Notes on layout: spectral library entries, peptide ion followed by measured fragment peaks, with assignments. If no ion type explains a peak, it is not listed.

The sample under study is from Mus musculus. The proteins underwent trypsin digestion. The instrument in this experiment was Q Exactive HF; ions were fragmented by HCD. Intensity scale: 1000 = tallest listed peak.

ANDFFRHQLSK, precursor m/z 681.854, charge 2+
1. "101.071","426" = immonium Q
2. "110.072","904" = immonium H
3. "112.087","276" = immonium R-NH3
4. "120.081","600" = immonium F
5. "129.103","1000" = y1-H2O
6. "129.114","286" = immonium R
7. "130.087","606" = y1-NH3
8. "147.113","917" = y1
9. "234.146","503" = y2
10. "301.115","298" = b3
11. "508.740","796" = b8²⁺
12. "531.797","344" = y8²⁺
13. "565.279","417" = b9²⁺
14. "608.803","244" = b10²⁺
15. "672.851","443" = prec-H2O²⁺
16. "888.412","343" = b7
17. "1016.481","354" = b8
Estimated probability: 95%

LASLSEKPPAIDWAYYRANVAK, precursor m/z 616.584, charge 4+
1. "102.056","62" = immonium E
2. "129.103","693" = y1-H2O
3. "130.087","140" = y1-NH3
4. "136.076","232" = immonium Y
5. "147.113","282" = y1
6. "157.134","533" = a2
7. "159.092","136" = immonium W
8. "185.129","383" = b2
9. "186.087","112" = int AN
10. "201.123","205" = y2-NH3
11. "217.082","50" = int SE
12. "218.150","87" = y2
13. "240.135","146" = int EK-H2O
14. "244.166","150" = a3
15. "254.150","124" = b3-H2O
16. "258.145","48" = int EK
17. "270.145","44" = int SLS-H2O
18. "272.162","108" = b3
19. "288.156","50" = int SLS
20. "494.258","98" = int PPAID
21. "578.971","152" = y15³⁺
22. "621.325","135" = y10²⁺
23. "678.833","70" = y11²⁺
24. "679.341","72" = y11²⁺ isotope
25. "693.695","93" = y18³⁺
26. "735.382","67" = y12²⁺
27. "760.401","195" = y20³⁺
28. "784.076","81" = y21³⁺
29. "819.427","143" = y14²⁺
30. "819.926","178" = y14²⁺ isotope
31. "858.943","65" = y15-H2O²⁺
32. "859.444","81" = y15-NH3²⁺
33. "867.953","1000" = y15²⁺
34. "931.995","77" = y16²⁺
35. "984.530","110" = y8
36. "987.513","48" = y17-H2O²⁺
37. "1038.536","62" = y9-NH3
38. "1055.565","100" = y9
39. "1241.650","51" = y10
Estimated probability: 99%

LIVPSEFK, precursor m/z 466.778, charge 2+
1. "102.055","55" = immonium E
2. "120.081","298" = immonium F
3. "129.103","223" = y1-H2O
4. "130.087","120" = y1-NH3
5. "147.113","224" = y1
6. "169.134","36" = int VP-CO
7. "185.093","40" = int PS
8. "197.128","37" = int VP
9. "199.181","1000" = a2
10. "227.176","663" = b2
11. "294.182","180" = y2
12. "304.157","125" = y5²⁺
13. "314.135","122" = int PSE
14. "405.214","59" = y3-H2O
15. "413.204","52" = int VPSE
16. "423.225","47" = y3
17. "461.201","98" = int PSEF
18. "510.259","83" = y4
19. "589.300","60" = y5-H2O
20. "607.310","752" = y5
21. "688.369","56" = y6-H2O
22. "706.378","585" = y6
23. "819.460","82" = y7
Estimated probability: 99%

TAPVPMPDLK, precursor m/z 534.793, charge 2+
1. "104.053","92" = immonium M
2. "129.103","421" = y1-H2O
3. "130.087","287" = y1-NH3
4. "145.097","314" = a2
5. "147.113","476" = y1
6. "173.093","183" = b2
7. "242.151","56" = a3
8. "260.197","242" = y2
9. "270.146","72" = b3
10. "350.688","135" = y6²⁺
11. "441.182","88" = int PMPD
12. "454.269","35" = y4-H2O
13. "472.278","385" = y4
14. "554.261","47" = int PMPDL
15. "700.371","1000" = y6
16. "799.436","33" = y7
17. "896.499","134" = y8
Estimated probability: 99%

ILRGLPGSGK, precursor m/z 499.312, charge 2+
1. "129.102","1000" = y1-H2O
2. "130.086","437" = y1-NH3
3. "147.113","708" = y1
4. "186.124","196" = y2-H2O
5. "199.181","239" = a2
6. "204.135","558" = y2
7. "227.176","101" = b2
8. "291.167","194" = y3
9. "348.190","86" = y4
10. "383.279","102" = b3
11. "427.233","164" = y5-H2O
12. "440.298","79" = b4
13. "442.772","48" = y9²⁺
14. "445.242","548" = y5
15. "490.309","339" = prec-H2O²⁺
16. "525.389","277" = a5
17. "553.382","652" = b5
18. "615.354","46" = y7
19. "707.461","332" = b7
20. "754.423","82" = y8-NH3
21. "766.497","270" = a8
22. "771.452","53" = y8
23. "776.482","97" = b8-H2O
24. "794.492","322" = b8
25. "823.520","201" = a9
26. "833.496","38" = b9-H2O
27. "851.515","456" = b9
28. "867.518","53" = y9-NH3
29. "884.537","45" = y9
Estimated probability: 98%